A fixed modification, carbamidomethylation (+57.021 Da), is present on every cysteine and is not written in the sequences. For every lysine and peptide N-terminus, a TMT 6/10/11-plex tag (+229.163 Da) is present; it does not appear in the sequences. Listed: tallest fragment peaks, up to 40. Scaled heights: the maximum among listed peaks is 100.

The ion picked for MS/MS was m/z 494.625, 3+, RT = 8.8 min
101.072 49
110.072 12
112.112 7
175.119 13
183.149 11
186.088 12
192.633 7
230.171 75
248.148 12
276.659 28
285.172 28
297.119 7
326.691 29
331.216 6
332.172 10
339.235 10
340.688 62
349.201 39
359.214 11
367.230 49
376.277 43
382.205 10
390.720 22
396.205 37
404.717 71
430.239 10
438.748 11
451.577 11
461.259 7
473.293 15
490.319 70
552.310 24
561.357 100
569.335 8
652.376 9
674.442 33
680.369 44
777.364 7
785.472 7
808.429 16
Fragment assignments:
y1 +K: 376.28
y2 +N: 490.32
y3 +A: 561.36
y4 +L: 674.44
b1 +H: 367.23
b2++ +Q: 248.15
b3 +G: 552.31
b3++: 276.66
b4 +Q: 680.37
b4++: 340.69
b5 +Q: 808.43
b5++: 404.72
b6++ +L: 461.26
y2-NH3: 473.29
y5-NH3: 785.47
b4-NH3++: 332.17
b5-NH3++: 396.21
a1: 339.24
a4: 652.38
QG internal: 186.09
imm. Q: 101.07
imm. H: 110.07
whole tag: 230.17
Leading candidate: HQGQQLANK [high, 99%]
Monoisotopic mass: 1480.8516 Da
Share of listed intensity explained: 77%
Bonds covered: 8 of 8
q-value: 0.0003
Protein: Rho GTPase-activating protein 5 (ARHGAP5, A0A8V0XQ98)
Residues: 716-724
Protein's organism: Gallus gallus
Measured neutral mass: 1480.853 Da

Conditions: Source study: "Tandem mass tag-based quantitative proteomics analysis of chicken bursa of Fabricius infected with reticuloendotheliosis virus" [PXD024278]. The sample comes from Gallus gallus. Conditions of this sample: strain: specific-pathogen-free chicken; material: bursa of Fabricius; fraction: 5. The digest was prepared with trypsin. The peptide ions were fragmented by HCD; the mass spectrometer was Q Exactive Plus.